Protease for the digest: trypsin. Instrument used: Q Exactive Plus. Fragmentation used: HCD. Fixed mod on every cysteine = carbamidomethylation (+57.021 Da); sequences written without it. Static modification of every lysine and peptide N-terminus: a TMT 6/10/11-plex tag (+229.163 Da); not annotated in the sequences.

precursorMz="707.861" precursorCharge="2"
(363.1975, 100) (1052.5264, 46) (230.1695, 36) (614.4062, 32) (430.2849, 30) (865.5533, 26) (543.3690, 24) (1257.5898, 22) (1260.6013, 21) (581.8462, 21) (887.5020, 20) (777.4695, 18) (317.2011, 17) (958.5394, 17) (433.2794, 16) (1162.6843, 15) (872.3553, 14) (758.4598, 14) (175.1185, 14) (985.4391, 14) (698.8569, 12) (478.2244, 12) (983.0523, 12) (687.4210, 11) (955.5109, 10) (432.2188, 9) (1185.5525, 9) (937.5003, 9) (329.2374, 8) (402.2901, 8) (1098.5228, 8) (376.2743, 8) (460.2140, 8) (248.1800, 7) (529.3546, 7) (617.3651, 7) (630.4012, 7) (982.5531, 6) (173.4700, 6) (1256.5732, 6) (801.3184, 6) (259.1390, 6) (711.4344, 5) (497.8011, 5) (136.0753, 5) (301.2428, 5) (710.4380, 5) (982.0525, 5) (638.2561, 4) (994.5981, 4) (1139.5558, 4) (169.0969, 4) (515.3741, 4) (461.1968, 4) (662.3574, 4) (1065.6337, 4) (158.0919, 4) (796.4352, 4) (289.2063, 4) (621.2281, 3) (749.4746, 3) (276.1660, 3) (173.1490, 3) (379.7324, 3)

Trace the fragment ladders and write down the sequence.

A precursor at m/z 707.861 with charge 2+ means a neutral mass of 1413.707 Da.

y ions, from the C-terminus, starting at water plus a proton (19.018):
y1 175.1185: +156.1007 = R
y2 276.1660: +101.0475 = T
y3 363.1975: +87.0315 = S
y4 478.2244: +115.0269 = a mass that would fit D
y5 638.2561: +160.0317 = C(+57.02)
y6 801.3184: +163.0623 = Y
y7 872.3553: +71.0369 = A
y8 985.4391: +113.0838 = L/I
y9 1098.5228: +113.0837 = L/I
Going from the last y ion to the whole peptide (MH+): 316.19 = S with the terminal +229.16

b ladder from the N-terminus, baseline proton = 1.007:
b1 317.2011: +316.1938 = S with the terminal +229.16
b2 430.2849: +113.0838 = L/I
b3 543.3690: +113.0841 = L/I
b4 614.4062: +71.0372 = A
b5 777.4695: +163.0633 = Y
b6 937.5003: +160.0308 = C(+57.02)
b7 1052.5264: +115.0261 = a mass that would fit D
b8 1139.5558: +87.0294 = S
Step from the final b ion to the whole peptide (MH+ - H2O): 257.15 = maybe R + T; order not shown

These singly charged ions give only part of the sequence: SLLAYC[gap 115.0261]STR. I and L are not distinguished.

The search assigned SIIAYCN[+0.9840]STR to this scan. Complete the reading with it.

115.0261 Da is N[+0.9840], whose residues add up to 115.027.
Peptide mass: 1413.713 Da (calculated).

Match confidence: confident, 99%
Fragment matches: 136.0753: Imm-Y, 158.0919: y1-NH3, 175.1185: y1, 230.1695: intact tag, 259.1390: y2-NH3, 276.1660: y2, 289.2063: a1, 317.2011: b1, 363.1975: y3, 402.2901: a2, 430.2849: b2, 460.2140: y4-H2O, 461.1968: y4-NH3, 478.2244: y4, 515.3741: a3, 543.3690: b3, 614.4062: b4, 621.2281: y5-NH3, 638.2561: y5, 698.8569: prec-H2O 2+, 749.4746: a5, 777.4695: b5, 801.3184: y6, 872.3553: y7, 937.5003: b6, 985.4391: y8, 1052.5264: b7, 1098.5228: y9, 1139.5558: b8